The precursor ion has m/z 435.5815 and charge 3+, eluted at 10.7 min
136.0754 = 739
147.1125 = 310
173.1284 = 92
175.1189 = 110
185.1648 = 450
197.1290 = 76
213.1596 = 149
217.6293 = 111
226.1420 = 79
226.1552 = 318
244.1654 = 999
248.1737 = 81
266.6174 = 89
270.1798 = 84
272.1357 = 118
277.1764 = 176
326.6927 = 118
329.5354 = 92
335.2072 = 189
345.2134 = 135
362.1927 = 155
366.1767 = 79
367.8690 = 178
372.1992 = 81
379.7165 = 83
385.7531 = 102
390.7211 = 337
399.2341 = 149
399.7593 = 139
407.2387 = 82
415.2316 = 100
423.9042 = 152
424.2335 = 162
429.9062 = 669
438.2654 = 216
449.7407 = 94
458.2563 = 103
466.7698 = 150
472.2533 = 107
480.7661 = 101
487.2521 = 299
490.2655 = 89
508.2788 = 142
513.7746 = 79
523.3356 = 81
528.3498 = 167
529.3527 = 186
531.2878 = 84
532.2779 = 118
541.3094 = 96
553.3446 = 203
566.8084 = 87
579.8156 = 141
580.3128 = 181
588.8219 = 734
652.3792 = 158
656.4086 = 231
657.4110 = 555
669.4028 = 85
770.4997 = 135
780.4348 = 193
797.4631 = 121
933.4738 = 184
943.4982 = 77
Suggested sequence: KLRAAEQYTPK [99%]
Mass error: -1.7 ppm | Explained intensity: 52% | Backbone bonds with an ion: 7 of 10 | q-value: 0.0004 | Source protein: Fatty acid synthase (FASN, P49327) | Residues whose order the peaks leave open: R3-E6
Annotated peaks: {"136.0754": "Imm-Y", "147.1125": "y1", "226.1552": "y2-H2O", "244.1654": "y2", "326.6927": "b6-NH3++", "335.2072": "b6++", "345.2134": "y3", "390.7211": "b7-NH3++", "399.2341": "b7++", "429.9062": "precursor-NH3+++", "472.2533": "b8-NH3++", "480.7661": "b8++", "490.2655": "y4-H2O", "508.2788": "y4", "523.3356": "b5-NH3", "531.2878": "b9++", "532.2779": "y9++", "579.8156": "b10++", "580.3128": "y10-NH3++", "588.8219": "y10++", "652.3792": "b6-NH3", "669.4028": "b6", "780.4348": "b7-NH3", "797.4631": "b7", "943.4982": "b8-NH3"}

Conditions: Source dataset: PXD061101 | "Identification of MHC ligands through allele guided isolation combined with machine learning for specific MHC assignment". Sampled organism(s): Homo sapiens. Conditions of this sample: strain: LP-1; material: cell line MHC class I immunopeptides; extract: sequential acetonitrile elution (mix). There was no protease digestion in this experiment. Tandem mass spectra were obtained on Q Exactive by means of HCD fragmentation.